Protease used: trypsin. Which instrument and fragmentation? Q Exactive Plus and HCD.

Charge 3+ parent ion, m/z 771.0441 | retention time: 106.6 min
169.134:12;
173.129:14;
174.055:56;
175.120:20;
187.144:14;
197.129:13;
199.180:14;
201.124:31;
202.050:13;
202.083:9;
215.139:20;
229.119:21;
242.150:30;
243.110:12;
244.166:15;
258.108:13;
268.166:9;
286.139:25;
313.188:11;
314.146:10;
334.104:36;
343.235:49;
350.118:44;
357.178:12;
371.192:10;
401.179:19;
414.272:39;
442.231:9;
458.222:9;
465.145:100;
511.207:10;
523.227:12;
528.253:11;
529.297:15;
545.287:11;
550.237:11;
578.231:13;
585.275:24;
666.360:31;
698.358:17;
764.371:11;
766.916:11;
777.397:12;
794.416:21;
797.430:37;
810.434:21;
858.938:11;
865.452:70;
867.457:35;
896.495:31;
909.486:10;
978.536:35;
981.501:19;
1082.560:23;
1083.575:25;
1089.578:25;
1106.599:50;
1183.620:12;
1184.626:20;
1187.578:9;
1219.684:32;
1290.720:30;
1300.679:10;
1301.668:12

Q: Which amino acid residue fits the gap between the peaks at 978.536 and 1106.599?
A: The gap comes to 128.063. The residue that fits is glutamine (Q), residue mass 128.059.

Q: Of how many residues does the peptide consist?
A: Length: 20 residues.

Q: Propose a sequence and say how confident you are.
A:
#1 M(ox)W(ox)DLNSNQAIQIAQHDAPVK: good, 90%

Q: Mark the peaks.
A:
b3	465.145
y8	865.452
y10	1106.599
y3	343.235
b2	350.118
y4	414.272
y16^2	867.457
y9	978.536
y11	1219.684
y6	666.360
internal DL-CO	201.124
y12	1290.720
internal IQ	242.150
y10-NH3	1089.578
y19^2	1082.560
y7	794.416
y15^2	810.434
internal DL	229.119
y18^2	981.501
internal SNQA	401.179
y5	529.297
b4	578.231
internal PV	197.129
internal PV-CO	169.134
internal NQ	243.110
y7-NH3	777.397
a4	550.237
y16-NH3^2	858.938
y14^2	766.916
internal QAI	313.188
y10-NH3^2	545.287
internal NQA	314.146
internal APV	268.166
internal NS	202.083